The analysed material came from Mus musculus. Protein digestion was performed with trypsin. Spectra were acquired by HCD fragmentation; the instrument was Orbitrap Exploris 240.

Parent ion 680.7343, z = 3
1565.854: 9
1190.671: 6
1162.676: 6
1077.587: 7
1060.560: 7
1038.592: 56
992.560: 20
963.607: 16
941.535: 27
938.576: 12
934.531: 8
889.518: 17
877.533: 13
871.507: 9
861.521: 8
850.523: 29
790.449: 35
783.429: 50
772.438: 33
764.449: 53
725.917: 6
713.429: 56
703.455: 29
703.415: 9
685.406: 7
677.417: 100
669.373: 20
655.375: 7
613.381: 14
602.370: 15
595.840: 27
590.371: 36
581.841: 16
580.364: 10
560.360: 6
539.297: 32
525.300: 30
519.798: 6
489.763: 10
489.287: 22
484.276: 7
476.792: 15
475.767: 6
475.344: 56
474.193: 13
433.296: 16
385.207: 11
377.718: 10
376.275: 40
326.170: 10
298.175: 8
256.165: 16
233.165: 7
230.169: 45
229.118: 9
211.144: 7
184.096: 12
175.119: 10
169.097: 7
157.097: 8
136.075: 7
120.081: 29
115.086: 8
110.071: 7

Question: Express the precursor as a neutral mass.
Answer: That works out to 2039.181 Da: (m/z − 1.00728) × 3.

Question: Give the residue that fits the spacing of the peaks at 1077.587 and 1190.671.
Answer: Measured gap 113.084 versus residue mass 113.084: a match to leucine or isoleucine (L/I).

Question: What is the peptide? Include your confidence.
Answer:
#1 SDRDK(tmt)FVIFLDVK(tmt) | secure, 99%

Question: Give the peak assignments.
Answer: {"376.275": "y1", "475.344": "y2", "590.371": "y3", "703.455": "y4", "850.523": "y5", "963.607": "y6", "613.381": "y11 3+", "474.193": "b4", "489.763": "b6 2+", "1077.587": "b7", "539.297": "b7 2+", "1190.671": "b8", "595.840": "b8 2+", "669.373": "b9 2+", "725.917": "b10 2+", "1565.854": "b11", "783.429": "b11 2+", "1060.560": "b7-NH3", "1162.676": "a8", "120.081": "Imm-F", "230.169": "intact tag"}